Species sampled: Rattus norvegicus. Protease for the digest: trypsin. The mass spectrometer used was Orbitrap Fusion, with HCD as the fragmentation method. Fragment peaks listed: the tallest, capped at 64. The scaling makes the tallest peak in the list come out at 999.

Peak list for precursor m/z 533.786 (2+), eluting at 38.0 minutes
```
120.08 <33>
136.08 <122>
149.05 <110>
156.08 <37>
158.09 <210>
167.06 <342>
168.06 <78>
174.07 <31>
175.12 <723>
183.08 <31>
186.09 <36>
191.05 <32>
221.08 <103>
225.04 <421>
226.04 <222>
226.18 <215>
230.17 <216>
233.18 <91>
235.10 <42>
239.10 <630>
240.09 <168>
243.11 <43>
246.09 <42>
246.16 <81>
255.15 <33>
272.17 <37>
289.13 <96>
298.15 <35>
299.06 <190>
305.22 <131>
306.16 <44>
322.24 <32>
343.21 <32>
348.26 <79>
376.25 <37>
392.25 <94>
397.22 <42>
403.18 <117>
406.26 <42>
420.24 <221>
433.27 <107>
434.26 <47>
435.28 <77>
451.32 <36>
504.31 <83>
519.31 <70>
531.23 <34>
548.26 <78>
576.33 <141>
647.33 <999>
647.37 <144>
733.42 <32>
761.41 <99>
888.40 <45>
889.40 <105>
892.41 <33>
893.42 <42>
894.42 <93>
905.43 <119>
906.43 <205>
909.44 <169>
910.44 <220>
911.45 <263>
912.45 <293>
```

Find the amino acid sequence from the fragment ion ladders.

A neutral mass of 1065.557 Da follows from the precursor at m/z 533.786 with charge 2+.

The y ladder begins at 19.018 (water plus a proton) and is read from the C-terminus:
y1 175.12: +156.10 = R
y2 306.16: +131.04 = M
y 548.26: +242.10 = a gap (could be N + Q, in either order)
y 647.33: +99.07 = V
Spacing between the final y ion and MH+: 419.23 = D with the terminal +304.21

b series, N-terminal end first, starting from the mass of a proton (1.007):
b1 420.24: +419.23 = D with the terminal +304.21
b2 519.31: +99.07 = V
b3 576.33: +57.02 = G
b4 647.37: +71.04 = A
b5 761.41: +114.04 = N
MH+ less water exceeds the last b ion by 287.14, corresponding to a gap (could be M + R, or T + W, in either order)

Assigned peptide [+304.2071]-DVGANMR, theoretical mass 1065.556 Da.

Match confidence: almost certain
Fragment ions:
175.12,y1
306.16,y2
548.26,y5
647.33,y6
420.24,b1
519.31,b2
576.33,b3
647.37,b4
761.41,b5
158.09,y1-17
289.13,y2-17
403.18,y3-17
531.23,y5-17
392.25,a1
733.42,a5
243.11,int GAN
305.22,cleaved tag